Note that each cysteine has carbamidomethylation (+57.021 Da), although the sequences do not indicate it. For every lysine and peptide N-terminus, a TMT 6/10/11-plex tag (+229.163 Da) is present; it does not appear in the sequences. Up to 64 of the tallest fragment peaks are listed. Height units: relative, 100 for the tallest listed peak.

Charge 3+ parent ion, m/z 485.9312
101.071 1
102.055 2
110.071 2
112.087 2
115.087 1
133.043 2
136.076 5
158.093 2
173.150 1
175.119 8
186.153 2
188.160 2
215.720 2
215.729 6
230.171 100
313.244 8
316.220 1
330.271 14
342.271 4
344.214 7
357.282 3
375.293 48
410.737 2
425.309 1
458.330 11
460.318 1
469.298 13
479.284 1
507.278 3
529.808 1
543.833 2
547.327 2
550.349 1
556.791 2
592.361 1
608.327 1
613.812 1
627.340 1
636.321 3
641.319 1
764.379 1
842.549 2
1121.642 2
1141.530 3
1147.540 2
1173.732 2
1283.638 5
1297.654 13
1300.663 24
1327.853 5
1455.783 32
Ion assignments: 101.071 is imm(Q) | 102.055 is imm(E) | 112.087 is imm(R-NH3) | 133.043 is imm(C(cam)) | 136.076 is imm(Y) | 158.093 is y1-NH3 | 175.119 is y1 | 230.171 is intact tag | 316.220 is a1 | 344.214 is b1 | 410.737 is y4 2+ | 479.284 is a2 | 507.278 is b2 | 556.791 is y6 2+ | 608.327 is a3 | 636.321 is b3 | 764.379 is b4 | 1121.642 is b5 | 1455.783 is prec
Best hit: NYEQKCR
Estimated probability: 90%
Calculated mass: 1454.7706 Da; Precursor error: +0.8 ppm; Matched intensity: 49%; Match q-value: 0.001; Protein match: Proline-serine-threonine phosphatase-interacting protein 2 (PSTPIP2, Q9H939); Location: 143-149; Taxon: Homo sapiens; Order taken from the database: none

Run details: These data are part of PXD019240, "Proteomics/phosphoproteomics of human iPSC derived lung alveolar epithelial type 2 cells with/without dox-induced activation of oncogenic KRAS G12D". organism=Homo sapiens. Sample conditions: strain: iPSC line with NKX2-1 GFP and SFTPC tdTomato reporters; material: iPSC-derived alveolar epithelial type 2 cells; genotype: doxycycline-inducible KRAS G12D in AAVS1; extract: whole proteome; tmt mix: doxycycline vs vehicle. Proteolysis was carried out with trypsin. The experiment used Q Exactive HF-X as its mass spectrometer. The peak lists were processed by MaxQuant, which moves fragments of known charge to their 1+ m/z.